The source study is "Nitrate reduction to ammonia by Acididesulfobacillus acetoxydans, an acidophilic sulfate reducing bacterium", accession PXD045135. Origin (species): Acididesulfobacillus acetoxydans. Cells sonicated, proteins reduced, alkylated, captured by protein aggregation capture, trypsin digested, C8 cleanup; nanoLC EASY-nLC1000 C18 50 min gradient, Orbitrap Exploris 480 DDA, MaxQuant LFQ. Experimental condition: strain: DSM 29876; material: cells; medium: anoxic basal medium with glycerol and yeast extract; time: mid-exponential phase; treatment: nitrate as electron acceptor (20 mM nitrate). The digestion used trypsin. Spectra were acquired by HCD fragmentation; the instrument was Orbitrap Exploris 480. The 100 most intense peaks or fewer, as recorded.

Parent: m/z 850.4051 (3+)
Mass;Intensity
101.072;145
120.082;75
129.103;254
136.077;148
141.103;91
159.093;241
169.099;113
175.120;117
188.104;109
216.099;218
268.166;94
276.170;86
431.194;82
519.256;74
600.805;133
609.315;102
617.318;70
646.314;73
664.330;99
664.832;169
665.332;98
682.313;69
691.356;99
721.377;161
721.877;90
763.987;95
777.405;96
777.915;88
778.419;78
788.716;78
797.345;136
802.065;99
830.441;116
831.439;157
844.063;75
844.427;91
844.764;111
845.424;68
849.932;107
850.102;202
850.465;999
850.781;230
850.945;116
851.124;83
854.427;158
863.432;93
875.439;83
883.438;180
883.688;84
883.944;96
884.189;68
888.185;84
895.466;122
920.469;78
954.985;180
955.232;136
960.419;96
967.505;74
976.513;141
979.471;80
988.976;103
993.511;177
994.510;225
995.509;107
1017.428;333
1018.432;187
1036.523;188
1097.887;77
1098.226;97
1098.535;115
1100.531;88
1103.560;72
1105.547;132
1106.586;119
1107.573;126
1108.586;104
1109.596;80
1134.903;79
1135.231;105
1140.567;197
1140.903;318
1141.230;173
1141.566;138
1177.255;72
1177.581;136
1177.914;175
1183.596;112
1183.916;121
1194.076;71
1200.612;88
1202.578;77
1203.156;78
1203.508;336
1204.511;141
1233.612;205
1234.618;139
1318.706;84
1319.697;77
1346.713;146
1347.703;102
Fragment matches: 101.072 = imm. Q | 136.077 = imm. Y | 159.093 = imm. W | 175.120 = y1 | 216.099 = y4-NH3^2+ | 276.170 = y2 | 431.194 = y4-NH3 | 519.256 = y5 | 617.318 = b10^2+ | 682.313 = y6 | 797.345 = y7 | 863.432 = b7 | 960.419 = y8 | 976.513 = b8 | 1017.428 = y9 | 1018.432 = y9 iso1 | 1100.531 = y18^2+ | 1105.547 = b9 | 1203.508 = y10 | 1204.511 = y10 iso1 | 1233.612 = b10 | 1234.618 = b10 iso1 | 1318.706 = a11 | 1346.713 = b11
Assignment: VYSRDELLEQIWGYDYAGDTR (confidence 0.99)
Formula: C114H165N29O38
Precursor mass error: +2.5 ppm
Matched intensity: 26%
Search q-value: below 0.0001
Order not shown by the fragments: V1-S3, R4-L7, A17-D19